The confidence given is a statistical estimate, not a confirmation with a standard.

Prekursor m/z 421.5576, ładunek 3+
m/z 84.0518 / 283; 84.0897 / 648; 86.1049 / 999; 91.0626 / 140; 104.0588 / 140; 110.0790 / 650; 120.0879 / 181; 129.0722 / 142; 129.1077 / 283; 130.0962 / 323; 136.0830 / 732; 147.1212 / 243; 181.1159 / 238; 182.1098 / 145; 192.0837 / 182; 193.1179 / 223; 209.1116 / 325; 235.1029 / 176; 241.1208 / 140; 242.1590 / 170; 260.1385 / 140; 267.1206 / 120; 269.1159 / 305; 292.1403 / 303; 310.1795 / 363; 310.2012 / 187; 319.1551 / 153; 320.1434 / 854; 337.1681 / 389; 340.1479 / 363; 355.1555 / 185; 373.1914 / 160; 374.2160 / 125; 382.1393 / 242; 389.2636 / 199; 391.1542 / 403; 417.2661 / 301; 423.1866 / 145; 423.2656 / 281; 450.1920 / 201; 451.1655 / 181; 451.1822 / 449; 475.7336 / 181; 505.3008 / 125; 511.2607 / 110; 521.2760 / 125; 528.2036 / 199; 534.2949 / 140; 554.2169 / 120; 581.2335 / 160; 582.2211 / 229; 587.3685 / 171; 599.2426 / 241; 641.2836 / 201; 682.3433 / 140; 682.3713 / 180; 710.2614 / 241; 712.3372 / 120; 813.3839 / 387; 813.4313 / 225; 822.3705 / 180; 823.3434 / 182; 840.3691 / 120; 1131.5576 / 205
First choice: LQAHMMQLYK (90%)
Monoisotopic mass: 1261.6311 Da
Precursor mass error: +15.7 ppm
Intensity explained: 14%
Protein match: Membrane protein insertase YidC (yidC, O25989)
Position in protein: 402-411
Neutral mass: 1261.651 Da
Order not shown by the fragments: L1-Q2, Y9-K10
What each peak is: y2 (310.1795), y3 (423.2656), y7^2 (475.7336), y8^2 (511.2607), y4-NH3 (534.2949), y5 (682.3713), b6 (712.3372), y6 (813.3839), b7-H2O (822.3705), b7-NH3 (823.3434), b7 (840.3691)

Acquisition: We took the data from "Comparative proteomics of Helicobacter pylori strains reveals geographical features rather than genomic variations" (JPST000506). Sample details: organism: Helicobacter pylori. Enzyme used for proteolysis: trypsin.